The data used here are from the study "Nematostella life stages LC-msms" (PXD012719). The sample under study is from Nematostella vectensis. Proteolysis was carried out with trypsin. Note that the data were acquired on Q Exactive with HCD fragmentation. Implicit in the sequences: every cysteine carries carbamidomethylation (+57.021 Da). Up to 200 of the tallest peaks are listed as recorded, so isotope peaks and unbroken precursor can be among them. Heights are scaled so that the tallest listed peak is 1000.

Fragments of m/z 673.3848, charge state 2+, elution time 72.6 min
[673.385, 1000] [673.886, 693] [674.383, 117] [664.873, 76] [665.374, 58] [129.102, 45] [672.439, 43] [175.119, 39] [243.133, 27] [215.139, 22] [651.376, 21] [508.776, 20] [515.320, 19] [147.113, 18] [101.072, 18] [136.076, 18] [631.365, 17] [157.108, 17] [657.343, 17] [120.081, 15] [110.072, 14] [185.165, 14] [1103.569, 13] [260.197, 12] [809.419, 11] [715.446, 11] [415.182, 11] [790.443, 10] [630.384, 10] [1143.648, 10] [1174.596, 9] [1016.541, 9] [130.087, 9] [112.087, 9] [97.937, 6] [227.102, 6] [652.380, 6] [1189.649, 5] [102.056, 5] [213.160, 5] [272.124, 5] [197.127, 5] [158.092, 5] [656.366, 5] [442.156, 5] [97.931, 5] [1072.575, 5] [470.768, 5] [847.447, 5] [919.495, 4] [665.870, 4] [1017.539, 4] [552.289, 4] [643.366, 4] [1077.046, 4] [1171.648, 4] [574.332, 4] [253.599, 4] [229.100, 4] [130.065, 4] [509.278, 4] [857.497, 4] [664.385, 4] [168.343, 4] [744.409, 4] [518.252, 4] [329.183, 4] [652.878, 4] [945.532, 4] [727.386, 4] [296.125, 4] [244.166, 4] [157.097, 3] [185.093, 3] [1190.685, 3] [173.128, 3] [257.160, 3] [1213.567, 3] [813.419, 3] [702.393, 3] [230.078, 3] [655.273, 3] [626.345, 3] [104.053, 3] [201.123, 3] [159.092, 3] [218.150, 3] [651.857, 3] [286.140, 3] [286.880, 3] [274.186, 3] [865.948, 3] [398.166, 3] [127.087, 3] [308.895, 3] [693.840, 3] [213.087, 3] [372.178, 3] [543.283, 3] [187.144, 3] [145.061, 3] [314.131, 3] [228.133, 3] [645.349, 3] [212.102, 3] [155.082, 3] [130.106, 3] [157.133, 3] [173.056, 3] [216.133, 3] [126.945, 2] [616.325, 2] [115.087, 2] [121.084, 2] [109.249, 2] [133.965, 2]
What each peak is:
175.119: y1
274.186: y2
715.446: y6
945.532: y8
1189.649: y10
744.409: b6
857.497: b7
1072.575: b9
1171.648: b10
157.108: y1-H2O
158.092: y1-NH3
257.160: y2-NH3
727.386: b6-NH3
470.768: b8-H2O 2+
1143.648: a10
664.385: prec-H2O 2+
664.873: prec-NH3 2+
673.385: prec 2+
329.183: ITN internal
102.056: E immonium
104.053: M immonium
112.087: R-NH3 immonium
665.374: prec-NH3 2+ 13C
665.870: prec-NH3 2+ 13C2
673.886: prec 2+ 13C
674.383: prec 2+ 13C2
Likeliest peptide: RMITEIITNVR
Probability correct: 90%
Modified residues: none
Formula: C57H104N18O17S
Calculated mass: 1344.7548 Da
Matched intensity: 76%
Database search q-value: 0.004
Taxon: Nematostella vectensis
Specificity: one end was not made by the enzyme